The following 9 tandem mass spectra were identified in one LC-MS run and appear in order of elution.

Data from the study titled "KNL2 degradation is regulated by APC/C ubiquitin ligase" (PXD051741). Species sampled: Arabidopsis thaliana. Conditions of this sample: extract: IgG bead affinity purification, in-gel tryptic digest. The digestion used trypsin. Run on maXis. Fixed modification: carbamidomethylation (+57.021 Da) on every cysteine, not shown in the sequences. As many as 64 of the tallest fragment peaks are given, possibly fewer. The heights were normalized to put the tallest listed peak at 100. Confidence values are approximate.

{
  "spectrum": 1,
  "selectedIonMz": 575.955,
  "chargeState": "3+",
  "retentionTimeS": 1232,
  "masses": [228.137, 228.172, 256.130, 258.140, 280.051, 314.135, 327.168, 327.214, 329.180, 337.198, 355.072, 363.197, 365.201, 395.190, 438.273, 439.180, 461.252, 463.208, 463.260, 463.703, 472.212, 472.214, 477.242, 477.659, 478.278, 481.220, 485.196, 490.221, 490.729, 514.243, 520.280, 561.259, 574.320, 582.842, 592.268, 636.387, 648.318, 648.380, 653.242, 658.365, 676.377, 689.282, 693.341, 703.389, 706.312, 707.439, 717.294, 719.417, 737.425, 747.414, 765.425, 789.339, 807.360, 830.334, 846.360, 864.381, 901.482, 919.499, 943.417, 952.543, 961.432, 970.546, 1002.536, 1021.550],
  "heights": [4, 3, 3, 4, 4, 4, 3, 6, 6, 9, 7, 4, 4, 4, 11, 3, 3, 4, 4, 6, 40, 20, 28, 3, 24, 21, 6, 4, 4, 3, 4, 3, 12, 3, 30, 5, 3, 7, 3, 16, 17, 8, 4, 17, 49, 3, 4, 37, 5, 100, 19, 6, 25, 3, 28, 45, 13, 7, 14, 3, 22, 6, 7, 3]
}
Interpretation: EPIRPTAPGTNDNTSR
Assignment confidence: 90%
Monoisotopic mass: 1724.8442 Da
Neutral mass: 1724.843 Da
Residues whose order the peaks leave open: E1-A7, T14-R16
Assigned peaks: int(PGT) at 256.13; int(TAPG) at 327.17; y3 at 363.20; y9-H2O^2 at 472.21; y4 at 477.24; b4-H2O at 478.28; y9^2 at 481.22; int(PGTND) at 485.20; y5 at 592.27; int(PIRPTA) at 636.39; b6-H2O at 676.38; y6-NH3 at 689.28; y6 at 706.31; a7 at 737.43; b7-H2O at 747.41; b7 at 765.43; y7 at 807.36; y8 at 864.38; b9-H2O at 901.48; b9 at 919.50; y9-H2O at 943.42; y9 at 961.43; b10-H2O at 1002.54

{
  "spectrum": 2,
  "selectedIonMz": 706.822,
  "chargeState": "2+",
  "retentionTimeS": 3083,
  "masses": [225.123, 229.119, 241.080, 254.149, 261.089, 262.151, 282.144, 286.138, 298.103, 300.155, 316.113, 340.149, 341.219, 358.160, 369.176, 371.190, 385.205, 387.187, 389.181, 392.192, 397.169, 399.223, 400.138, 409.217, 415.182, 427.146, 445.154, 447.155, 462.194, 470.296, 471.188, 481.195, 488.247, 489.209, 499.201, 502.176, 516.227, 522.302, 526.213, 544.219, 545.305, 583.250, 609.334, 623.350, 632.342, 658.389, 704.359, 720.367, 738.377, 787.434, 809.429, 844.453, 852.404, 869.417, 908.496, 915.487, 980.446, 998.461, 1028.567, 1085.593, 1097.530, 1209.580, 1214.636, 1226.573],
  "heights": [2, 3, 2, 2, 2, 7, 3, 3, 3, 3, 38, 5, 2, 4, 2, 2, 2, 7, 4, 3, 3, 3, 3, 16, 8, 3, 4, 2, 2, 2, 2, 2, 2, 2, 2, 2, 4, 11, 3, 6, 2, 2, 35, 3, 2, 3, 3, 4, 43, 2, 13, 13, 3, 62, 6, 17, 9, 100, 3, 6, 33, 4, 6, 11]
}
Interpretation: GEEVEMESLFSR
Assignment confidence: 99%
Monoisotopic mass: 1411.6289 Da
Neutral mass: 1411.629 Da
Residues whose order the peaks leave open: G1-E2, S11-R12
Assigned peaks: int(EV) at 229.12; int(EM) at 261.09; y2 at 262.15; b3-H2O at 298.10; b3 at 316.11; int(EEV-H2O) at 340.15; int(EEV) at 358.16; a4 at 387.19; y3-NH3 at 392.19; b4-H2O at 397.17; y3 at 409.22; b4 at 415.18; a5 at 516.23; y4 at 522.30; b5-H2O at 526.21; b5 at 544.22; y5 at 609.33; y6-H2O at 720.37; y6 at 738.38; y7 at 869.42; y8-H2O at 980.45; y8 at 998.46; y9 at 1097.53; y10 at 1226.57
Apparently also in the isolation window: AEDGEVWTFTVR (2+, m/z 705.34): b5 at 502.18; y5 at 623.35; y6 at 809.43; y7 at 908.50; y10 at 1209.58

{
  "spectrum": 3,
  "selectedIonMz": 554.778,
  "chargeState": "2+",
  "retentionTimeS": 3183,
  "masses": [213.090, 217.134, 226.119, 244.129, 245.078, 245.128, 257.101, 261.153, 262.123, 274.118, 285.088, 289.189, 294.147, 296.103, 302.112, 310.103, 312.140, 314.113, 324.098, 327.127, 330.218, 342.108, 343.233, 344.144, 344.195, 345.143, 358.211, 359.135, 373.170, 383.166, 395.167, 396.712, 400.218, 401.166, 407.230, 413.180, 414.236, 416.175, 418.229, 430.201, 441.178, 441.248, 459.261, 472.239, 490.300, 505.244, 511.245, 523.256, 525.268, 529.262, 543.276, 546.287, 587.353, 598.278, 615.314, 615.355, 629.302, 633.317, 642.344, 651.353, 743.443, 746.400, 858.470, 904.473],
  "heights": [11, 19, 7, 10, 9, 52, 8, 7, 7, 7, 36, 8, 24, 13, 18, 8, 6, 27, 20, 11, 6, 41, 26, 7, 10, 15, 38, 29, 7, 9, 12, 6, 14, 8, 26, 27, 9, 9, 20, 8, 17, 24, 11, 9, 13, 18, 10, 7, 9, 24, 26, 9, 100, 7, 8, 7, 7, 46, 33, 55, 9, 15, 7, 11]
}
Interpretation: WDGVPFLM[+15.9949]K
Assignment confidence: 99%
Monoisotopic mass: 1107.5423 Da
Neutral mass: 1107.541 Da
Residues whose order the peaks leave open: W1-D2, P5-F6, M8-K9
Assigned peaks: a2 at 274.12; y2 at 294.15; b2 at 302.11; y3-CH4SO at 343.23; b3 at 359.14; y3 at 407.23; y4-CH4SO at 490.30; y5-CH4SO at 587.35; y5 at 651.35; y7-CH4SO at 743.44; y8-CH4SO at 858.47
Apparently also in the isolation window: GLKDEVLSALSQEAAK (3+, m/z 553.64): b4 at 414.24; y4 at 418.23; b5 at 543.28; y5 at 546.29; y6 at 633.32; b6 at 642.34; y7 at 746.40; y9 at 904.47

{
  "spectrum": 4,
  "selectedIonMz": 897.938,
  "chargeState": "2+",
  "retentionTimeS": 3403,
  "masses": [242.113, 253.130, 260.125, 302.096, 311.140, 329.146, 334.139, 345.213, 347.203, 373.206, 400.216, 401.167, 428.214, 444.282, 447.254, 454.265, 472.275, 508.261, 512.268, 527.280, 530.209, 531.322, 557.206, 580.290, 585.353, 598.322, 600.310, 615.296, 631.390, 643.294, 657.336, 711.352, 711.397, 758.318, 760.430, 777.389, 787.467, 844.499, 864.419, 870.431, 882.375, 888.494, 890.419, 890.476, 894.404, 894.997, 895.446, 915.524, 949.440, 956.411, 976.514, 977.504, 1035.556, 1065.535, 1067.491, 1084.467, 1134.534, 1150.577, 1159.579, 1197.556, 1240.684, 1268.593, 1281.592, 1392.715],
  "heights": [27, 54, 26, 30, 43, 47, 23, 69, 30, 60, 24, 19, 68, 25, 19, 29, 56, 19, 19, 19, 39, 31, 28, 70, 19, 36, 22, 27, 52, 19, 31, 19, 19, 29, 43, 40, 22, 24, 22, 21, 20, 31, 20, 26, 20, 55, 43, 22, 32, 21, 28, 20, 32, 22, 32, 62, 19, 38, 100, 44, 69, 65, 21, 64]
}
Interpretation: DVNVVAITSGANMNFDK
Assignment confidence: 90%
Monoisotopic mass: 1793.8618 Da
Neutral mass: 1793.861 Da
Residues whose order the peaks leave open: D1-N3, T8-K17
Assigned peaks: b3-H2O at 311.14; b3 at 329.15; a4 at 400.22; b4 at 428.21; b5 at 527.28; b6 at 598.32; b7 at 711.40; y10 at 1084.47; y11 at 1197.56; y12 at 1268.59

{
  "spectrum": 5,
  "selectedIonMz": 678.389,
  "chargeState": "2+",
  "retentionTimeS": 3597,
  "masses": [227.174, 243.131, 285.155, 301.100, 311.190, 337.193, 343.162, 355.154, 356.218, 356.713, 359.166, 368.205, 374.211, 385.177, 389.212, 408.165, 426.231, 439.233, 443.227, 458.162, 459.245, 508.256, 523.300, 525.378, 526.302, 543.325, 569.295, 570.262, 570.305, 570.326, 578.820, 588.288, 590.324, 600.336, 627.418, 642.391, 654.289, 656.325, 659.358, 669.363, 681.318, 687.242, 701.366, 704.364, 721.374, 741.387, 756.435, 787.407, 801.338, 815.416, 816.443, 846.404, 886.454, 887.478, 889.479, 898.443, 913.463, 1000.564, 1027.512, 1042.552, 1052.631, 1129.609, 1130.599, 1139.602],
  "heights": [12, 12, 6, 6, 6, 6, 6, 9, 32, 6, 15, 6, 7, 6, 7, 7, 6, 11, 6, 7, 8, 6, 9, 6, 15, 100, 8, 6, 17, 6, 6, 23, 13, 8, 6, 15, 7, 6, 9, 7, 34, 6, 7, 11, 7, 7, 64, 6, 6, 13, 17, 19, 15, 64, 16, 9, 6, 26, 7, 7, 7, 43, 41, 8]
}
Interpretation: ILELMNVPGLTR
Assignment confidence: 99%
Monoisotopic mass: 1354.7643 Da
Neutral mass: 1354.763 Da
Residues whose order the peaks leave open: P8-R12
Assigned peaks: b2 at 227.17; b3 at 356.22; y5-NH3 at 526.30; y5 at 543.33; b5 at 600.34; y6 at 642.39; y7 at 756.44; y8 at 887.48; y9 at 1000.56; y10 at 1129.61

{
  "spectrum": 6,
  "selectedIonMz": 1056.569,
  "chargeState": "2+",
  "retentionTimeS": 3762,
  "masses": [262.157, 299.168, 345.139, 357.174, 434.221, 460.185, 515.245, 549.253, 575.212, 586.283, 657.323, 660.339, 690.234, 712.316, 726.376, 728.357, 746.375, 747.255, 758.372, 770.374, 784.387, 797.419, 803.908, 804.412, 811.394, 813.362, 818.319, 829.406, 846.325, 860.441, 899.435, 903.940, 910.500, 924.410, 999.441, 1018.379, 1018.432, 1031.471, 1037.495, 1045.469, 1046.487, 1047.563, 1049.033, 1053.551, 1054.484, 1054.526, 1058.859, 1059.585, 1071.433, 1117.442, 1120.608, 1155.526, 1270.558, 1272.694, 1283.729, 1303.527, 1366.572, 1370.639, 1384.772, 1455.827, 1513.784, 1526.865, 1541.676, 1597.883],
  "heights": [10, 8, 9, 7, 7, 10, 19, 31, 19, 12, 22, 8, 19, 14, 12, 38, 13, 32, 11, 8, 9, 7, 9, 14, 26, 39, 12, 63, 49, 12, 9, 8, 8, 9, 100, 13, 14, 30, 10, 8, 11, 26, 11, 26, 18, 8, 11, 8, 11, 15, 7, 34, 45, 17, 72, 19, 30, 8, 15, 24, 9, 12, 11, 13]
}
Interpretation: GDTAVAAAATPGTNIAELIISR
Assignment confidence: 90%
Monoisotopic mass: 2111.1222 Da
From protein: Ribonuclease (AXX17_At5g61290, A0A178UKN7)
Neutral mass: 2111.123 Da
Residues whose order the peaks leave open: G1-A4, V5-A6, P11-R22
Assigned peaks: b4 at 345.14; int(TPGT) at 357.17; b6 at 515.25; b7 at 586.28; b8 at 657.32; b9 at 728.36; b10-H2O at 811.39; b10 at 829.41; p-H2O^2 at 1047.56; y12 at 1283.73; y13 at 1384.77; y14 at 1455.83; y15 at 1526.87; y16 at 1597.88

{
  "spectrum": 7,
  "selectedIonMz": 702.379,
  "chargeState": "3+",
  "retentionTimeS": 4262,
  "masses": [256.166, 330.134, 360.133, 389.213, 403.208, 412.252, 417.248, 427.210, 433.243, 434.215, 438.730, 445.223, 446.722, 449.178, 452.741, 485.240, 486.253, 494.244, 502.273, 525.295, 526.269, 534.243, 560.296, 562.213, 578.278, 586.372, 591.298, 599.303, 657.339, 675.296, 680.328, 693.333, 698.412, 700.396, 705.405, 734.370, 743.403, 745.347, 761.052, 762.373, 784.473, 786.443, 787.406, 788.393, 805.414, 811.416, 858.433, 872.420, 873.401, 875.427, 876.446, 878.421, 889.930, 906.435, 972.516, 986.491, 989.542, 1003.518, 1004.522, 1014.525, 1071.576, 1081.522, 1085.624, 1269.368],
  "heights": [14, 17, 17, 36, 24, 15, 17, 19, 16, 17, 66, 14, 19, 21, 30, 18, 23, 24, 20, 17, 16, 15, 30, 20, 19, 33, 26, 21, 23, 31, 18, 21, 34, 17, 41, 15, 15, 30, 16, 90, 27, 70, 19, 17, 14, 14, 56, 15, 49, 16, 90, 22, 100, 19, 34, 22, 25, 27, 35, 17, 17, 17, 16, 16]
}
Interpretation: QYASEILAILLQNSTANQK
Assignment confidence: 90%
Monoisotopic mass: 2104.1164 Da
Neutral mass: 2104.115 Da
Residues whose order the peaks leave open: Q1-L7, L11-Q12, N13-A16, N17-K19
Assigned peaks: y3 at 389.21; b5-NH3 at 562.21; b6-NH3 at 675.30; y13-H2O^2 at 698.41; y7-NH3 at 745.35; y7 at 762.37; b7-H2O at 787.41; b7-NH3 at 788.39; b7 at 805.41; b8-H2O at 858.43; y8-H2O at 872.42; y8-NH3 at 873.40; b8 at 876.45; b9-NH3 at 972.52; y9-NH3 at 986.49; b9 at 989.54; y9 at 1003.52

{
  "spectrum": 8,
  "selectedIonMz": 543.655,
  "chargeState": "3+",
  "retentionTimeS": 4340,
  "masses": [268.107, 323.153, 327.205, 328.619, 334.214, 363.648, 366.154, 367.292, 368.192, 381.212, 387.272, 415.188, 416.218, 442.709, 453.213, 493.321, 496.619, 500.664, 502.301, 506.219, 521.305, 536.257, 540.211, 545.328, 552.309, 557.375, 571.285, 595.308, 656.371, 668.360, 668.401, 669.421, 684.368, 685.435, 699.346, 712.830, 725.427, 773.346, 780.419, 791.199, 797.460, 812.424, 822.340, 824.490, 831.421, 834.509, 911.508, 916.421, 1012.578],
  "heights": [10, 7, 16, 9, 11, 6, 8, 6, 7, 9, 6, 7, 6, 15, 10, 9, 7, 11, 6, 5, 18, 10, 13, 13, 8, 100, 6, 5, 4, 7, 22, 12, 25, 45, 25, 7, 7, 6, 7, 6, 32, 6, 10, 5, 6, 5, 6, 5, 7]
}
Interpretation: IPNPVYLFQGIVLR
Assignment confidence: 90%
Monoisotopic mass: 1627.9450 Da
Neutral mass: 1627.943 Da
Residues whose order the peaks leave open: I1-V5, G10-I11, V12-R14
Assigned peaks: y3 at 387.27; b5 at 521.31; y5 at 557.38; int(PNPVY) at 571.29; a6 at 656.37; y6-NH3 at 668.40; b6 at 684.37; y6 at 685.44; b7-NH3 at 780.42; b7 at 797.46

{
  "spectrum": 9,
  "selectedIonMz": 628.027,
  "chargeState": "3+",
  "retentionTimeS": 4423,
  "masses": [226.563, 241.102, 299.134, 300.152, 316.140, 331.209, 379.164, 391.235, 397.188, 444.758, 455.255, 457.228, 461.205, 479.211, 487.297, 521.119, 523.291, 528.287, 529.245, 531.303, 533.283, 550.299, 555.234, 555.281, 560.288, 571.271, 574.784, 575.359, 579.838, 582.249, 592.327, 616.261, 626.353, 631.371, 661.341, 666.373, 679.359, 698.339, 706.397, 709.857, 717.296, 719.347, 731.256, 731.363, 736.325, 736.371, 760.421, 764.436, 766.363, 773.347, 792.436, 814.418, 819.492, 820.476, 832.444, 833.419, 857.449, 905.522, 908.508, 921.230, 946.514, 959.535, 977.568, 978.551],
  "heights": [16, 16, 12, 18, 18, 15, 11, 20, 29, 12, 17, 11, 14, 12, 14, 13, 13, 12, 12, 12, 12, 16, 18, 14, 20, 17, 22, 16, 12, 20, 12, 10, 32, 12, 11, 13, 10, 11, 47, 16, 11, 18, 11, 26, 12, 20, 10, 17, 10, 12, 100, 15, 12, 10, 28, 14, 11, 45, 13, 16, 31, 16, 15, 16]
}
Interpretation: LVGHSLGGAIASLMAIMLK
Assignment confidence: 90%
Monoisotopic mass: 1881.0580 Da
Neutral mass: 1881.059 Da
Residues whose order the peaks leave open: L1-A9, A11-S12, A15-I16, M17-K19
Assigned peaks: y3 at 391.24; y8-H2O^2 at 444.76; y4-NH3 at 487.30; b12-H2O^2 at 523.29; y5 at 575.36; b13-H2O^2 at 579.84; y6 at 706.40; a9 at 764.44; b9 at 792.44; y7 at 819.49; b10 at 905.52; y9-H2O at 959.54; y9 at 977.57